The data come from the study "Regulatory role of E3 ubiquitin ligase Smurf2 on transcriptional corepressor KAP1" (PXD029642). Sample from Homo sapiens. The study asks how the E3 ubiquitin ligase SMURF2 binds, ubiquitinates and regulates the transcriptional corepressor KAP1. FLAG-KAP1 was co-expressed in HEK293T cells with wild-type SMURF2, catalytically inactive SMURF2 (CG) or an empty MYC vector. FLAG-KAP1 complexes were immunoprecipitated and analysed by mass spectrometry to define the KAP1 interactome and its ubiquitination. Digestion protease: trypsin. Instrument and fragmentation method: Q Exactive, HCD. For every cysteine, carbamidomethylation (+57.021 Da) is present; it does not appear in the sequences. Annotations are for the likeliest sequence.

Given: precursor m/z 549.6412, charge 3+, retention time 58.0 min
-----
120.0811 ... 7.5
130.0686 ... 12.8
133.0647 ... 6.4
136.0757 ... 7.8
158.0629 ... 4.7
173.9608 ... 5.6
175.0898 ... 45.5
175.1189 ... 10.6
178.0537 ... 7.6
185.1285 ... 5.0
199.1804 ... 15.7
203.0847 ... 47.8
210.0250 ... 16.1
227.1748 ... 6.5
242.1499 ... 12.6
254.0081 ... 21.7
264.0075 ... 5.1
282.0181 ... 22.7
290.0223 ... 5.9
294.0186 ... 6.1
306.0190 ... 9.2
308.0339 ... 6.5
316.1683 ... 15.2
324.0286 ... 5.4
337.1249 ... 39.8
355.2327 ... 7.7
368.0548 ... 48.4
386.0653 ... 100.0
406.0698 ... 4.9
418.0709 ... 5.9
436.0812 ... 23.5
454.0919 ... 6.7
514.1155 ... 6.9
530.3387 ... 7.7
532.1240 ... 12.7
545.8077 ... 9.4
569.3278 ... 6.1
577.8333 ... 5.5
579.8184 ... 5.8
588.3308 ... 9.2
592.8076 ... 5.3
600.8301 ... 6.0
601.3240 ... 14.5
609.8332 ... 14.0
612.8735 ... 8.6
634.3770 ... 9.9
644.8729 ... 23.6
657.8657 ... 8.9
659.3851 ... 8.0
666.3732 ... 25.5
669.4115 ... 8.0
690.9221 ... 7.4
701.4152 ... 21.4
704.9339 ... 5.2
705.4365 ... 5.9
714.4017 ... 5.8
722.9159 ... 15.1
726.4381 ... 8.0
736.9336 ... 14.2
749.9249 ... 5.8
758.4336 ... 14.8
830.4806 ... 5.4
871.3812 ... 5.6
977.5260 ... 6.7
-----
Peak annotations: 175.12 y1 | 530.34 y4 | 659.39 y5 | 830.48 y6 | 977.53 y7 | 545.81 y8^2 | 609.83 y9^2 | 666.37 y10^2 | 722.92 y11^2 | 758.43 y12^2 | 203.08 b2 | 316.17 b3 | 577.83 y9-64^2 | 600.83 y9-18^2 | 601.32 y9-17^2 | 634.38 y10-64^2 | 657.87 y10-17^2 | 690.92 y11-64^2 | 714.40 y11-17^2 | 726.44 y12-64^2 | 749.92 y12-17^2 | 175.09 a2 | 355.23 internal ILQ
Matches:
#1 MAILQIM(ox)K(carb)ELNKR, probability 0.90
Elemental formula: C70H127N21O20S2
Precursor mass error: +0.6 ppm
Cleavages seen: 10 of 12
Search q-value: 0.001
From protein: Transcription intermediary factor 1-beta (TRIM28, Q13263)
Protein positions: 297-309
Order taken from the database: L10-K12